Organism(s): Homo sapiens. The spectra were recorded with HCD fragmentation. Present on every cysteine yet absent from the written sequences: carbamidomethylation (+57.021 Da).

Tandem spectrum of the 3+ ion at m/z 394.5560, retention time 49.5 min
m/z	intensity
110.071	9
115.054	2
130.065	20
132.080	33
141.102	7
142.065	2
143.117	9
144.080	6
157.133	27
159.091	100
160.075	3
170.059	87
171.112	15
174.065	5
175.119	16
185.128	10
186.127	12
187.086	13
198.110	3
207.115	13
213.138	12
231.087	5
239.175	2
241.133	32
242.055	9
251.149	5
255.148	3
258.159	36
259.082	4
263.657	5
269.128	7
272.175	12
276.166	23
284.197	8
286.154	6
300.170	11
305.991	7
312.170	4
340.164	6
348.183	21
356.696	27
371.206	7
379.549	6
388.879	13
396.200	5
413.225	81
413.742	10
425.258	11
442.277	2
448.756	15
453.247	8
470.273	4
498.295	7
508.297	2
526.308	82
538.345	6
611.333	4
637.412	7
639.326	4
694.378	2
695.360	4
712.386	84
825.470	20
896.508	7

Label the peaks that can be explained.
110.071 [immonium H]; 143.117 [internal VA-28]; 157.133 [internal AL-28]; 159.091 [immonium W]; 171.112 [internal VA]; 175.119 [y1]; 185.128 [internal AL]; 198.110 [y3-18^2]; 207.115 [y3^2]; 251.149 [internal LH]; 258.159 [a2]; 263.657 [y4^2]; 272.175 [internal LW-28]; 276.166 [y2]; 284.197 [internal VAL]; 286.154 [b2]; 300.170 [internal LW]; 348.183 [y5-17^2]; 356.696 [y5^2]; 371.206 [internal ALW]; 388.879 [p-17^3]; 396.200 [y3-17]; 413.225 [y3]; 442.277 [a4]; 448.756 [y7^2]; 470.273 [b4]; 498.295 [y8^2]; 508.297 [y4-18]; 526.308 [y4]; 694.378 [y5-18]; 695.360 [y5-17]; 712.386 [y5]; 825.470 [y6]; 896.508 [y7]

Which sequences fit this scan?
WVALWLHTR, 99%

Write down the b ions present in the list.
b2 and b4.

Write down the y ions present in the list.
y1, y2, y3, y4, y5, y6, y7 and y8.